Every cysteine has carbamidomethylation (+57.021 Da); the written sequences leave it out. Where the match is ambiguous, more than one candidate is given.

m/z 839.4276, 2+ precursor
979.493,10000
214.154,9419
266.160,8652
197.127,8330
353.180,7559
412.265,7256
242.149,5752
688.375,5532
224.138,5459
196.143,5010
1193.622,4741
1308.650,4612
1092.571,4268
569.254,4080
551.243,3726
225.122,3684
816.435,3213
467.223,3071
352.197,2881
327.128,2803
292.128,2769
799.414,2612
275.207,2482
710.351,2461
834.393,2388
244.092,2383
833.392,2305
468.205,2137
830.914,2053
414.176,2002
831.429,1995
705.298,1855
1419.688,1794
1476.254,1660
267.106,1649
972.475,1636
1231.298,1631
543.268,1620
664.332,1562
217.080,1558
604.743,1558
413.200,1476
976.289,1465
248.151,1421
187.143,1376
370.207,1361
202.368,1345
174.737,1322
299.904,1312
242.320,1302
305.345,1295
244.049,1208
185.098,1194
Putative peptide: QLQDTIYQFEHKK
Chance of being right: 99%
Alternative assignments: none
Modified residues: none | Molecular formula: C76H116N20O23 | Theoretical neutral mass: 1676.8522 Da | Mass error: -6.9 ppm | Matched intensity: 70% | Backbone bonds with an ion: 9 of 12 | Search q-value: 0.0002 | Organism: Flavobacterium johnsoniae | Neutral mass: 1676.841 Da | Stretches of unproven order: Q1-L2, F9-E10
Explained peaks: y2 +KK (275.207), y3 +H (412.265), y5 +FE (688.375), y6 +Q (816.435), y7 +Y (979.493), y8 +I (1092.571), y9 +T (1193.622), y10 +D (1308.650), b2 +QL (242.149), b3 +Q (370.207), y6-NH3 (799.414), y11-NH3 (1419.688), y11-NH3^2+ (710.351), b2-H2O (224.138), b2-NH3 (225.122), b3-H2O (352.197), b3-NH3 (353.180), b4-H2O (467.223), b4-NH3 (468.205), b5-NH3 (569.254), b8-H2O (972.475), a2 (214.154), precursor-NH3^2+ (830.914), int(DT) (217.080), int(QD) (244.092), int(HK) (266.160), int(EH) (267.106), int(YQ) (292.128), int(FEH) (414.176)

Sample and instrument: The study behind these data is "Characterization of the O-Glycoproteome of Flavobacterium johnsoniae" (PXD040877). The sample is from Flavobacterium johnsoniae UW101. Enzymatic digestion was performed using trypsin. Instrument used: Orbitrap Fusion Lumos.